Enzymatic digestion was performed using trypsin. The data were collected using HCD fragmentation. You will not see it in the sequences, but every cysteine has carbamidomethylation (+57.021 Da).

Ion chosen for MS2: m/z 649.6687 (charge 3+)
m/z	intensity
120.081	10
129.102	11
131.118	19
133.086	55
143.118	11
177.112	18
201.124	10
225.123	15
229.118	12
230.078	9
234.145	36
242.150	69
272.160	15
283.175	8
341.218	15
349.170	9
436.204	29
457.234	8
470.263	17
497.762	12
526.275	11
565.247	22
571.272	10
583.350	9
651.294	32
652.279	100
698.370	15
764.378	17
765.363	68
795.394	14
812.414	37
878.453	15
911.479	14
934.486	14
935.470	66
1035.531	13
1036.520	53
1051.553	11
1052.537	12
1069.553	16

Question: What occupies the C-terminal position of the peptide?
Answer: Lysine, i.e. K.

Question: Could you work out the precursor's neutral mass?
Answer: 1945.984 Da, found by subtracting 1.00728 from the m/z and multiplying the difference by 3.

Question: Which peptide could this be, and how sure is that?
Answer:
1) LQVELDNVTGLLSQ[Deamidated]SDSK - 99%

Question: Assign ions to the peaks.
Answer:
234.15  y2
349.17  y3
436.20  y4
565.25  y5
652.28  y6
765.36  y7
878.45  y8
935.47  y9
1036.52  y10
242.15  b2
341.22  b3
470.26  b4
583.35  b5
698.37  b6
812.41  b7
911.48  b8
1069.55  b10
129.10  y1-H2O
225.12  b2-NH3
795.39  b7-NH3
1051.55  b10-H2O
1052.54  b10-NH3
201.12  int. VT
229.12  int. VE
230.08  int. DN
272.16  int. TGL

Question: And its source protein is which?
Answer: Myosin-9 (MYH9, P35579), residues 1278 to 1295.